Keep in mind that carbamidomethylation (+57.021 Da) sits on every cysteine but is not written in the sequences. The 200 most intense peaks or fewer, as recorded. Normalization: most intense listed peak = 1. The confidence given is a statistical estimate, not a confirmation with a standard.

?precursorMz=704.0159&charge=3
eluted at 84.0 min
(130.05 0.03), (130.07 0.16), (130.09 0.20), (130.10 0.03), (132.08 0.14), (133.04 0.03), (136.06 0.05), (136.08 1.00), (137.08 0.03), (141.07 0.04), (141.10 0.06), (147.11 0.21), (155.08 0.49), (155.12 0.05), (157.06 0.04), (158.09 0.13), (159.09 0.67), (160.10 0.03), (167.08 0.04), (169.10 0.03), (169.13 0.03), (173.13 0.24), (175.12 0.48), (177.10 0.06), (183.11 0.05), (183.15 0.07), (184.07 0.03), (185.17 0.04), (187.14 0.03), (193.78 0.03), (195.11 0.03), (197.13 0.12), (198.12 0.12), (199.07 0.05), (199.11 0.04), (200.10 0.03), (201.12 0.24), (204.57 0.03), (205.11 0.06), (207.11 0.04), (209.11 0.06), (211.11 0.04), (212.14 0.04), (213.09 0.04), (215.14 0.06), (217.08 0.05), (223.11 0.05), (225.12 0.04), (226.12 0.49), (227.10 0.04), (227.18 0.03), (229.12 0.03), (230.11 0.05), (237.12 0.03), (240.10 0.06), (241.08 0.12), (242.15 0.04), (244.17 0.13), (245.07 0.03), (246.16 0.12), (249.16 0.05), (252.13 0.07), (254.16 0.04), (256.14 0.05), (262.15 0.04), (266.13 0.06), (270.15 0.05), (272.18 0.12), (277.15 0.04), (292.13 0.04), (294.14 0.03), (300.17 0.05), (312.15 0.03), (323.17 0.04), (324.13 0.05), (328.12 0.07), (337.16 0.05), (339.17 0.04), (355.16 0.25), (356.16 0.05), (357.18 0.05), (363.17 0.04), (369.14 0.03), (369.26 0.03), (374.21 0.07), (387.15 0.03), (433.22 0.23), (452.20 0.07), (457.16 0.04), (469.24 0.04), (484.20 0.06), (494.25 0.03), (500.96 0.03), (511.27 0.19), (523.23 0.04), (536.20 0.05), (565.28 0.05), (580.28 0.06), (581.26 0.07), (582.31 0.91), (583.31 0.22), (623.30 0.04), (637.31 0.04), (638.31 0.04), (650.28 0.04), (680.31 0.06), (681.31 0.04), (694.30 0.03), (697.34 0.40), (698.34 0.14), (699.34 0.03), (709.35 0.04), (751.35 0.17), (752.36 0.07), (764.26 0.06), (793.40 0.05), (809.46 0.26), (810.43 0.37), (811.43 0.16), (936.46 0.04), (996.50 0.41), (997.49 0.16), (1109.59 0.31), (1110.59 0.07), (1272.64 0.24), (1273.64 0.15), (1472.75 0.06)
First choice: GPPQEESLYLWIDAHQAR (confident, 99%)
Calculated monoisotopic mass: 2109.0280 Da
Mass error: -1.0 ppm
Explained intensity: 67%
Backbone bonds with an ion: 13 of 17
Protein: Wnt inhibitory factor 1 (WIF1, Q9Y5W5)
Neutral mass: 2109.026 Da
Order not fixed by the main ion series: G1-P2, Q4-E6, S7-L8
Annotation: 136.08 (imm(Y)), 137.08 (imm(Y) isotope), 155.08 (b2+), 158.09 (y1-NH3+), 159.09 (imm(W)), 160.10 (imm(W) isotope), 173.13 (int SL-CO), 175.12 (y1+), 183.11 (int SL-H2O), 195.11 (int PP), 198.12 (int PQ-CO), 199.07 (int ES-H2O), 200.10 (int QA), 201.12 (int SL), 217.08 (int ES), 226.12 (int PQ), 229.12 (int ID), 246.16 (y2+), 249.16 (int LY-CO), 252.13 (b3+), 256.14 (y4++), 266.13 (int HQ), 272.18 (int LW-CO), 277.15 (int LY), 300.17 (int LW), 323.17 (int PPQ), 324.13 (int DAH), 337.16 (int AHQ), 355.16 (int PQE), 356.16 (int PQE isotope), 357.18 (y3-NH3+), 363.17 (b4-NH3+), 369.14 (int QEE-H2O), 374.21 (y3+), 387.15 (int QEE), 484.20 (int PQEE), 494.25 (y4-NH3+), 511.27 (y4+), 565.28 (y5-NH3+), 582.31 (y5+), 583.31 (y5+ isotope), 680.31 (y6-NH3+), 681.31 (y6-NH3+ isotope), 697.34 (y6+), 698.34 (y6+ isotope), 699.34 (y6+ 2nd isotope), 793.40 (y7-NH3+), 810.43 (y7+), 811.43 (y7+ isotope), 996.50 (y8+), 1109.59 (y9+), 1110.59 (y9+ isotope), 1272.64 (y10+), 1273.64 (y10+ isotope), 1472.75 (y12+)

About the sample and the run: The sample was taken from Homo sapiens. Label-free shotgun proteomics of aqueous humor from patients with cataract, glaucoma, and pseudoexfoliation syndrome, comparing protein profiles between eye conditions. Twenty-nine samples were each injected about three times. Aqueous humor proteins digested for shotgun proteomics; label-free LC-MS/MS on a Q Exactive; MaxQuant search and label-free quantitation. Recorded for this sample: material: aqueous humor; method: label-free shotgun LC-MS/MS, Q Exactive. Fragmentation | HCD.